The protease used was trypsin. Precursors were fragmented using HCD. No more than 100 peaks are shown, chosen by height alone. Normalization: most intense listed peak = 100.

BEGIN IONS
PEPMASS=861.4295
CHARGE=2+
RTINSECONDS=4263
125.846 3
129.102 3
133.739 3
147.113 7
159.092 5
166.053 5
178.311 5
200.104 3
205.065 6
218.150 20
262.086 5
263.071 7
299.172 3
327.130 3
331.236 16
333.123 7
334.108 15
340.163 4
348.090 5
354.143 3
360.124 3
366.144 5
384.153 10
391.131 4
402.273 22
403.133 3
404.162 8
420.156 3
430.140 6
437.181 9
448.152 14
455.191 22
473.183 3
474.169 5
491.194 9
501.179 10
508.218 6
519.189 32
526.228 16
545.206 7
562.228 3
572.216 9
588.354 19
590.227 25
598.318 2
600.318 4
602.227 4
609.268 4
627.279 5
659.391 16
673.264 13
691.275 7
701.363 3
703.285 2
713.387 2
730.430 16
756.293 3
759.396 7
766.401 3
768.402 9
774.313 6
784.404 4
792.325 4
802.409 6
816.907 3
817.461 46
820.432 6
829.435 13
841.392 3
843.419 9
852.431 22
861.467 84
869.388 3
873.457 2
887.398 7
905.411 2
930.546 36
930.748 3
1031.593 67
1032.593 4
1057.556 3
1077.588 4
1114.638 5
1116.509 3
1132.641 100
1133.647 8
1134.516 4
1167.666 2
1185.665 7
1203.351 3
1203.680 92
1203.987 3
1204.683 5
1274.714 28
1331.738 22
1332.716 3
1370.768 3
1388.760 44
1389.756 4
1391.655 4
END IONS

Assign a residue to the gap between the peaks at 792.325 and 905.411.
The step is 113.086; leucine or isoleucine (L/I) has residue mass 113.084 and matches it.

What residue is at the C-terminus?
Lysine, written K.

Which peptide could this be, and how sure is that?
{"ADM[Oxidation]GGAATTLSAAWAIAK": 0.99}

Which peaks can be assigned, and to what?
y1-H2O	129.102
y1	147.113
immonium W	159.092
int(GAA)	200.104
int(M[Oxidation]G)	205.065
y2	218.150
int(M[Oxidation]GG)	262.086
int(DM[Oxidation])	263.071
b4-CH4SO	327.130
y3	331.236
int(M[Oxidation]GGA)	333.123
b3	334.108
b5-CH4SO	384.153
b4	391.131
y4	402.273
a5	420.156
b5-H2O	430.140
b5	448.152
b6-CH4SO	455.191
a6	491.194
b6-H2O	501.179
b6	519.189
b7-CH4SO	526.228
a7	562.228
b7-H2O	572.216
y5	588.354
b7	590.227
b8-CH4SO	627.279
y6	659.391
b8-H2O	673.264
b8	691.275
y7	730.430
y16-H2O++	759.396
y16++	768.402
b9-H2O	774.313
b9	792.325
y17-H2O++	816.907
y8	817.461
prec-CH4SO++	829.435
prec-H2O++	852.431
b10-H2O	887.398
b10	905.411
y9	930.546
y10	1031.593
y10 isotope	1032.593
y11-H2O	1114.638
b13-H2O	1116.509
y11	1132.641
y11 isotope	1133.647
b13	1134.516
y12-H2O	1185.665
y12	1203.680
y12 isotope	1204.683
y13	1274.714
y14	1331.738
y15	1388.760
y15 isotope	1389.756

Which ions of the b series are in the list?
b3, b4, b5, b6, b7, b8, b9, b10 and b13.

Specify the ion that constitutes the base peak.
m/z 1132.641 is y11: the last 11 residues (TTLSAAWAIAK), charge 1+.

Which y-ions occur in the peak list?
y1, y2, y3, y4, y5, y6, y7, y8, y9, y10, y11, y12, y13, y14, y15 and y16.